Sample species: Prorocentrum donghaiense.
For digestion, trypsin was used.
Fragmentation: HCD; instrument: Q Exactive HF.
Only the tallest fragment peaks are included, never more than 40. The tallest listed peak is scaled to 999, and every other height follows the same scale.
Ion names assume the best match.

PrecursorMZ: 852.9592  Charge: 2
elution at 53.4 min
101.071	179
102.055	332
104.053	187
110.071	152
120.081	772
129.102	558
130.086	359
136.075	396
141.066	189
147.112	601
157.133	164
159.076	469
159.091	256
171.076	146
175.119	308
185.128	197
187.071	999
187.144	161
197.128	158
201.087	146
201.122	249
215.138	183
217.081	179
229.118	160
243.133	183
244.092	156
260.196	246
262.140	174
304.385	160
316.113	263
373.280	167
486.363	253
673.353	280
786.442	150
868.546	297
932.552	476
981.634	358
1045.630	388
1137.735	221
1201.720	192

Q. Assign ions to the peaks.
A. 147.112 y1 | 260.196 y2 | 373.280 y3 | 486.363 y4 | 932.552 y8 | 1045.630 y9 | 1201.720 y11 | 187.071 b2 | 316.113 b3 | 129.102 y1-H2O | 130.086 y1-NH3 | 868.546 y8-CH4SO | 981.634 y9-CH4SO | 159.076 a2 | 157.133 int. IA-CO | 185.128 int. IA | 201.122 int. ID-CO | 217.081 int. ES | 229.118 int. ID | 102.055 immonium E | 104.053 immonium M

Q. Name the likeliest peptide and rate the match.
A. GQ(+0.98)ESTGVIAM(+15.99)IDLLIK - high, 98%

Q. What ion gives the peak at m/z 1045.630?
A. m/z 1045.630 is due to y9, that is, the last 9 residues (IAMIDLLIK), charge 1+.

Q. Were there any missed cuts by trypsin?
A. Zero.

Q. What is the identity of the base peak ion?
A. The identity of the m/z 187.071 peak is b2: the first 2 residues (GQ), charge 1+.

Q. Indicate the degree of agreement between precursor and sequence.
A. Since the calculated m/z is 852.9580, the error works out to +1.4 ppm.